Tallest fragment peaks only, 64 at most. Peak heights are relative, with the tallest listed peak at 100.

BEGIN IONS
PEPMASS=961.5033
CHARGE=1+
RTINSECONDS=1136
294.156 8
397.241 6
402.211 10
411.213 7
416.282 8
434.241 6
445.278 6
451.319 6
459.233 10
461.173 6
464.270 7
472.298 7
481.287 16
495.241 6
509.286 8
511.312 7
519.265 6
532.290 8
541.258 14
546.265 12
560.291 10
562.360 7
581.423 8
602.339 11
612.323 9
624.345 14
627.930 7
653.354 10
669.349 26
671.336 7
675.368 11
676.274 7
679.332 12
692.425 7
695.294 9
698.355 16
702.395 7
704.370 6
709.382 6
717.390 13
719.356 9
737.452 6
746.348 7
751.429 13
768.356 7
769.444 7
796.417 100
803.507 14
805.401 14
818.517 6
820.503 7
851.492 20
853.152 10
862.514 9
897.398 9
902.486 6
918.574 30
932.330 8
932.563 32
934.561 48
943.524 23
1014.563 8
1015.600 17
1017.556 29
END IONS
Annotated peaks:
294.156 int GHV
402.211 y3
459.233 y4
532.290 a6
546.265 y5
560.291 b6
679.332 b7-H2O
796.417 b8
805.401 y7
Leading candidate: GVMKSGHVF 99%
Calculated monoisotopic mass: 960.4851 Da; Error: +11.3 ppm; Explained intensity: 23%; Backbone bonds with an ion: 5 of 8; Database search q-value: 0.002; From protein: Methionine aminopeptidase 1 (METAP1, P53582); Species: Homo sapiens; Precursor neutral mass: 960.496 Da; Order not fixed by the main ion series: G1-V2, M3-K4, H7-V8

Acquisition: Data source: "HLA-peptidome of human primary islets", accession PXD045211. The sample was taken from Homo sapiens. Experimental condition: material: pancreatic islets; clinical group: non-diabetic donor; treatment: none (untreated); extract: HLA class I-bound peptides (W6/32 immunoprecipitation). Data were acquired on peptides that had not been treated with a protease. Recorded on timsTOF SCP.